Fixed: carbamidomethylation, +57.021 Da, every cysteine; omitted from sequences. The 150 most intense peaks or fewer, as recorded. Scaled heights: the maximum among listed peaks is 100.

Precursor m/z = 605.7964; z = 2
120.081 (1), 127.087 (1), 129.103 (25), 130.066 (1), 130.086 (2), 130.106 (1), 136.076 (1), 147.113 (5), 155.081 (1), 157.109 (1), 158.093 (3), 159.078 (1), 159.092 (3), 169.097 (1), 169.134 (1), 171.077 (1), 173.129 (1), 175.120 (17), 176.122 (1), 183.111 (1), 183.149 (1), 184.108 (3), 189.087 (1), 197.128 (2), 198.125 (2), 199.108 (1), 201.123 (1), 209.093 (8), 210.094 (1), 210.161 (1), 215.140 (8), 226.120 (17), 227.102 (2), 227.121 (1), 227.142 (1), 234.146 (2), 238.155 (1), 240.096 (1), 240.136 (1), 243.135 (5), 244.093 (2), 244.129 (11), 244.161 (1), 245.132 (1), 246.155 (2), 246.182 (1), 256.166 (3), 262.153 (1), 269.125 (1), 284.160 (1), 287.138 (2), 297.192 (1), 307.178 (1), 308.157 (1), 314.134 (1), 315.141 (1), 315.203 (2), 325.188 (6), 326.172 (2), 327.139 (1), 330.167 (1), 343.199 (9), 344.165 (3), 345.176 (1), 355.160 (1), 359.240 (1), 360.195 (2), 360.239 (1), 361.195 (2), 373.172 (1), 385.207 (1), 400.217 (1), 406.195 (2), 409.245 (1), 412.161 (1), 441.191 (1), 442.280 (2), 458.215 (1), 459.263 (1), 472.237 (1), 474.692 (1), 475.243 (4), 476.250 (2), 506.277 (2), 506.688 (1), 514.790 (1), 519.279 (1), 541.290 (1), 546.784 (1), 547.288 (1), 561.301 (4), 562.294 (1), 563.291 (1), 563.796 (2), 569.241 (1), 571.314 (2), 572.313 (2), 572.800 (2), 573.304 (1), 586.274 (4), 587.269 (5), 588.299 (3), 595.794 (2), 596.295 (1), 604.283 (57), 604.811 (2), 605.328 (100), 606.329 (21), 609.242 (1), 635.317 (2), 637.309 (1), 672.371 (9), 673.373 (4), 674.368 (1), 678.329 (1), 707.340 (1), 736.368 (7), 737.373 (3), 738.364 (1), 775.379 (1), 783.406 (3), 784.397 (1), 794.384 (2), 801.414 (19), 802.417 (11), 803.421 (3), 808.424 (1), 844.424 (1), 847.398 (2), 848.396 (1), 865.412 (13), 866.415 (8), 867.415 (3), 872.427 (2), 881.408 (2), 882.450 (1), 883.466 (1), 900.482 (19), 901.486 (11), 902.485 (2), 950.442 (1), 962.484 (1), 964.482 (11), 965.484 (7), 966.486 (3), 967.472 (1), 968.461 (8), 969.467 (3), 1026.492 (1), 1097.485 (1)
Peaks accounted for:
129.103	y_1-H2O
130.086	y_1-NH3
130.106	y_1-H2O M+1
147.113	y_1
215.140	a_2
234.146	y_2
243.135	b_2
330.167	b_3
345.176	y_7-H2O(2+)
406.195	y_4
519.279	y_5
587.269	b_6-H2O
588.299	y_6-H2O
794.384	y_8
950.442	y_10-H2O
968.461	y_10
969.467	y_10 M+1
Match: LESSSTSIGDSK 0.90
Modifications: none
Formula: C48H83N13O23
Calculated mass: 1209.5725 Da
Precursor error: +4.8 ppm
Matched intensity: 13%
Precursor neutral mass: 1209.578 Da

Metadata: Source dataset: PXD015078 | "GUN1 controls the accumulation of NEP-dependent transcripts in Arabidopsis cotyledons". The sample under study is from Arabidopsis thaliana. Sample conditions: strain: Col-0; genotype: wild type; material: seedlings (cotyledons); treatment: none (no lincomycin); time: 6 days after sowing; extract: soluble protein fraction. Protease: trypsin. Run on Q Exactive.